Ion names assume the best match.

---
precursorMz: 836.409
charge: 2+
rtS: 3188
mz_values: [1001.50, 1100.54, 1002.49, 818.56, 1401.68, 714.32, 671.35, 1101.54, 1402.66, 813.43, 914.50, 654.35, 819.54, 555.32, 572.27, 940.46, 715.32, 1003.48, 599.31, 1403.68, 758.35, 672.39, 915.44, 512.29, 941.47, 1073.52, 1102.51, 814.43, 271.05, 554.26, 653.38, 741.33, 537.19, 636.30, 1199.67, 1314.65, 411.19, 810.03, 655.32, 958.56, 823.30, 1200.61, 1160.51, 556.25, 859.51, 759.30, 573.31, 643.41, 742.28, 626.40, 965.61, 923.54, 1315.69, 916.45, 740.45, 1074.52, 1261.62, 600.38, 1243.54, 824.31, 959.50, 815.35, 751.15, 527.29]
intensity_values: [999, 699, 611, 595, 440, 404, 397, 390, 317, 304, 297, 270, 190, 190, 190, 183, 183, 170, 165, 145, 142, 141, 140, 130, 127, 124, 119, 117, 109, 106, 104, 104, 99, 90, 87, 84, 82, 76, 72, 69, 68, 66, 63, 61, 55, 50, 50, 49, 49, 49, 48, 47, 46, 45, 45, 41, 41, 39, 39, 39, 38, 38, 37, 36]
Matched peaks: [(411.19, "y(3)"), (512.29, "y(4)"), (599.31, "y(5)"), (714.32, "y(6)"), (813.43, "y(7)"), (914.50, "y(8)"), (1001.50, "y(9)"), (1100.54, "y(10)"), (1199.67, "y(11)"), (1314.65, "y(12)"), (1401.68, "y(13)"), (271.05, "b(3)"), (572.27, "b(6)"), (671.35, "b(7)"), (758.35, "b(8)"), (859.51, "b(9)"), (958.56, "b(10)"), (1073.52, "b(11)"), (1160.51, "b(12)"), (1261.62, "b(13)"), (554.26, "b(6)-H2O"), (555.32, "b(6)-NH3"), (653.38, "b(7)-H2O"), (654.35, "b(7)-NH3"), (740.45, "b(8)-H2O"), (741.33, "b(8)-NH3"), (940.46, "b(10)-H2O"), (1243.54, "b(13)-H2O"), (643.41, "a(7)"), (556.25, "b(6)-NH3+i"), (573.31, "b(6)+i"), (655.32, "b(7)-NH3+i"), (672.39, "b(7)+i"), (715.32, "y(6)+i"), (742.28, "b(8)-NH3+i"), (759.30, "b(8)+i"), (814.43, "y(7)+i"), (915.44, "y(8)+i"), (959.50, "b(10)+i"), (1002.49, "y(9)+i"), (1074.52, "b(11)+i"), (1101.54, "y(10)+i"), (1200.61, "y(11)+i"), (1315.69, "y(12)+i"), (1402.66, "y(13)+i")]
ID: NGVSDVVSTVDSTTYK
Match confidence: 0.99
Modified residues: none; Molecular formula: C70H114N18O29; Theoretical neutral mass: 1670.7999 Da; Explained intensity: 80%; Cleavages seen: 11 of 15; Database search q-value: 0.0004; Protein: Foldase protein PrsA (prsA, Q8E602); Species: Streptococcus agalactiae

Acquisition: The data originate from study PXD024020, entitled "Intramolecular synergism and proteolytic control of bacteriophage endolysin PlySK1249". Organisms in this study: Streptococcus agalactiae FSL S3-026 and Streptococcus dysgalactiae subsp. equisimilis SK1249. enzyme=trypsin. Fragment masses are of low resolution, good to about 0.5 m/z.